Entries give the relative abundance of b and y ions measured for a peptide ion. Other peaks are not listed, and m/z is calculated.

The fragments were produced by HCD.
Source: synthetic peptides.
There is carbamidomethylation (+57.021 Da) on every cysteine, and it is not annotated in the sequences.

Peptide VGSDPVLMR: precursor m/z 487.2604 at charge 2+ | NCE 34
[
    157.0972=240 b2
    175.1190=151 y1
    244.1292=53 b3
    306.1594=34 y2
    308.1860=143 y5++
    359.1561=52 b4
    419.2435=117 y3
    456.2089=9 b5
    518.3119=71 y4
    615.3647=1000 y5
    730.3916=67 y6
    817.4236=112 y7
    874.4451=398 y8
]

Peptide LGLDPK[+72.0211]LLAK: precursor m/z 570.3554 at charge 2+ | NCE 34
[
    147.1128=172 y1
    171.1128=227 b2
    218.1499=208 y2
    284.1969=60 b3
    331.2340=124 y3
    371.2471=230 y6++
    399.2238=128 b4
    428.7606=25 y7++
    444.3181=103 y4
    485.3026=34 y8++
    644.4341=45 y5
    696.3926=71 b6
    741.4869=1000 y6
    809.4767=38 b7
    856.5139=313 y7
    969.5979=72 y8
    1026.6194=292 y9
]

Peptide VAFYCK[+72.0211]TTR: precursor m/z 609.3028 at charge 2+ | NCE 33
[
    171.1128=1000 b2
    175.1190=343 y1
    276.1666=198 y2
    318.1812=316 b3
    377.2143=381 y3
    577.3304=851 y4
]

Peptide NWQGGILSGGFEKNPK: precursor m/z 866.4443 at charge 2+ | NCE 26
[
    147.1128=40 y1
    244.1656=480 y2
    301.1295=430 b2
    358.2085=230 y3
    429.1881=480 b3
    486.2096=80 b4
    486.3035=90 y4
    543.2310=170 b5
    652.3539=80 y13++
    656.3151=260 b6
    716.3832=800 y14++
    769.3992=70 b7
    809.4229=360 y15++
    819.4359=90 y7
    876.4574=390 y8
    963.4894=690 y9
    1076.5735=1000 y10
    1189.6576=90 y11
    1246.6790=270 y12
    1303.7004=850 y13
    1431.7590=200 y14
    1488.7230=90 b14
]

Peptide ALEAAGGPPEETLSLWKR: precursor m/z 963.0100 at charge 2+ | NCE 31
[
    175.1190=280 y1
    185.1284=380 b2
    303.2139=110 y2
    314.1711=370 b3
    385.2082=260 b4
    456.2453=90 b5
    489.2932=240 y3
    570.2882=100 b7
    602.3773=40 y4
    629.8431=80 y10++
    667.3409=50 b8
    678.3695=1000 y11++
    689.4093=170 y5
    706.8802=150 y12++
    735.3910=210 y13++
    770.9095=100 y14++
    802.4934=70 y6
    806.4281=130 y15++
    870.9494=80 y16++
    903.5411=160 y7
    1032.5836=180 y8
    1161.6262=70 y9
    1258.6790=430 y10
    1355.7318=630 y11
    1412.7533=280 y12
    1469.7747=590 y13
    1540.8118=240 y14
    1611.8489=60 y15
]

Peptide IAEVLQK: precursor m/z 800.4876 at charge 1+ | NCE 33
[
    147.1128=100 y1
    185.1284=370 b2
    275.1714=280 y2
    314.1711=1000 b3
    388.2554=470 y3
    413.2395=690 b4
    487.3239=200 y4
    526.3235=170 b5
    616.3665=110 y5
    654.3821=50 b6
    687.4036=80 y6
]

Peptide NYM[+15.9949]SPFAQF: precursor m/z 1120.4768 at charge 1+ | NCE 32
[
    278.1135=270 b2
    294.1448=180 y2
    365.1819=130 y3
    425.1489=420 b3
    512.1810=230 b4
    512.2504=40 y4
    609.3031=1000 y5
    696.3351=240 y6
    756.3021=90 b6
    827.3392=110 b7
    843.3705=30 y7
    955.3978=70 b8
]

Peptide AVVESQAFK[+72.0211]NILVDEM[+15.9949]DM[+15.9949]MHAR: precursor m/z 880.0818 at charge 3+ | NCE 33
[
    171.1128=15 b2
    175.1190=271 y1
    246.1561=186 y2
    270.1812=19 b3
    832.4199=968 b8
    1146.5790=63 b10
    1259.6631=1000 b11
    1372.7471=152 b12
]

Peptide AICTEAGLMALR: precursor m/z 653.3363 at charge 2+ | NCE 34
[
    175.1190=255 y1
    185.1284=248 b2
    288.2030=80 y2
    345.1591=146 b3
    359.2401=145 y3
    446.2068=14 b4
    490.2806=249 y4
    561.2758=14 y10++
    575.2494=10 b5
    603.3647=128 y5
    660.3862=816 y6
    703.3079=7 b7
    731.4233=1000 y7
    860.4658=821 y8
    961.5135=997 y9
    1121.5442=879 y10
]

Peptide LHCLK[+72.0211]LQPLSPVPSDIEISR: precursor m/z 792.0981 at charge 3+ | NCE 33
[
    175.1190=150 y1
    251.1503=112 b2
    262.1510=13 y2
    262.6361=25 b4++
    375.2350=47 y3
    458.7404=243 y8++
    504.2776=57 y4
    600.3170=19 y11++
    617.3617=158 y5
    705.3854=23 y13++
    732.3887=35 y6
    819.4207=115 y7
    916.4734=1000 y8
    1015.5419=63 y9
    1112.5946=708 y10
    1199.6266=425 y11
    1312.7107=41 y12
    1409.7634=151 y13
]